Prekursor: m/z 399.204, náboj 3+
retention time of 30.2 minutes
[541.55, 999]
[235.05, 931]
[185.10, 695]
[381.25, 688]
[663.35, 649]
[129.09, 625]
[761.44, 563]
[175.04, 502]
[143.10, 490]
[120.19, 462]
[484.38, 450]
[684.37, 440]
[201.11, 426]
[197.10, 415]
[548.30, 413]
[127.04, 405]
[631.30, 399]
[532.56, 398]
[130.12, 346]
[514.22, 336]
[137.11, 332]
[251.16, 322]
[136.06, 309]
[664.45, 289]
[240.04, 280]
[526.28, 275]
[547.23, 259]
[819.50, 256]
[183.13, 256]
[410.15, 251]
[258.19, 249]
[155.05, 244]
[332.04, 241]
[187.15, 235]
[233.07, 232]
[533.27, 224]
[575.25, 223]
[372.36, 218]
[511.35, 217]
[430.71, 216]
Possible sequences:
* LC(+57.02)SLSSSLYR(+10.01) (25%)
Fragment ions:
- 136.06: imm Y
- 185.10: y1
- 548.30: y4

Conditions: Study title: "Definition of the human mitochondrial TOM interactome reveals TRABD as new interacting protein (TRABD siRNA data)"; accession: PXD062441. Sample: Homo sapiens. Experimental condition: strain: HEK293 Flp-In T-REx; material: whole cell lysate; medium: SILAC DMEM high glucose with 10% dialyzed FBS; time: 72 h after siRNA transfection; silac mix: TRABD siRNA versus non-targeting siRNA. The digest was prepared with trypsin. Peptides were fragmented with HCD and the spectra were recorded on Orbitrap Ascend. The fragment scans are low resolution (about ±0.5 m/z).